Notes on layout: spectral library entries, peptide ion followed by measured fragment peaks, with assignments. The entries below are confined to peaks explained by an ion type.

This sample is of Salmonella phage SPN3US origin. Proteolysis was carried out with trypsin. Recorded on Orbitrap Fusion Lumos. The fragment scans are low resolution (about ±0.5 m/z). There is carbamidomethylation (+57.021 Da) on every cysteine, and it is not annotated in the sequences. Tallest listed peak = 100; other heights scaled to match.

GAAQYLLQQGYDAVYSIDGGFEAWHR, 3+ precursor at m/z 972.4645
```
110.05 45 "imm. H"
120.14 39 "imm. F"
136.07 64 "imm. Y"
175.20 80 "y1"
200.10 100 "b3"
312.14 41 "y2"
328.07 43 "b4"
480.14 35 "y3-18 or y8(2+)"
491.15 32 "b5"
498.16 35 "y3"
569.20 51 "y4"
575.17 34 "y15(3+)"
604.23 42 "b6"
717.25 45 "b7"
845.36 29 "y6 or b8"
959.35 66 "y8"
1074.29 85 "y9"
1274.50 31 "y11"
```
Reliability: 0.99